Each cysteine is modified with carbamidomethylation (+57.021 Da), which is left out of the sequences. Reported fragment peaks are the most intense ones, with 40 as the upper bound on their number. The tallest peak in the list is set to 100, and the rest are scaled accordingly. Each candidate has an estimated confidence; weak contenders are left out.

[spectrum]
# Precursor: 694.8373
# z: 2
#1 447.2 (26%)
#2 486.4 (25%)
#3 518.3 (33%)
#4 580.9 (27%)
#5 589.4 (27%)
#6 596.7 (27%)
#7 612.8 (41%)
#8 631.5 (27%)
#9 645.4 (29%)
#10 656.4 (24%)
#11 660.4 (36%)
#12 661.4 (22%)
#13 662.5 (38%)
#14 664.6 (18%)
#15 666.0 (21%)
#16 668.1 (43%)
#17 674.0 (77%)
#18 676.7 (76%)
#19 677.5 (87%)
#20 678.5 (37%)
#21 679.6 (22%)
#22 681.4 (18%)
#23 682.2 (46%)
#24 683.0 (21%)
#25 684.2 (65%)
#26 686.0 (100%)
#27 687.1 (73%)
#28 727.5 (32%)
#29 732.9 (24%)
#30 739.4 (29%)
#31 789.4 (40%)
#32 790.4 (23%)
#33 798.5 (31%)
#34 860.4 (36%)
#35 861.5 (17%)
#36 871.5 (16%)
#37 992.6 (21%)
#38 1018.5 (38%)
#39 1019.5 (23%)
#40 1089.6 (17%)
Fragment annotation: y5 447.2, y6 518.3, y7 589.4, y8 660.4, y9 789.4, y10 860.4, y12 1018.5, y13 1089.6, y14++ 580.9, b10 871.5, precursor-H2O++ 686.0, y9 iso1 790.4, y10 iso1 861.5, y12 iso1 1019.5
Peptide matches:
1. EVAAGTAEAAAGEGGK | 0.99
PTMs: none; Theoretical neutral mass: 1387.6579 Da; Error: +1.5 ppm; Backbone bonds with an ion: 9 of 15; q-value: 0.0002; Observed mass: 1387.660 Da; Stretches of unproven order: E1-V2, G5-T6, G12-K16

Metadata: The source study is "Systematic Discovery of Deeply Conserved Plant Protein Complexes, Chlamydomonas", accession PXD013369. The sample comes from Chlamydomonas reinhardtii. Experimental condition: run type: fraction series; strain: UTEX 2337 (cell wall-less); material: whole cells; extract: nuclear extract (CelLytic PN kit); method: size exclusion fractionation (BioSep-SEC-s4000), Orbitrap Fusion; fraction: 27. Proteins were digested with trypsin. Fragment masses are of low resolution, good to about 0.5 m/z.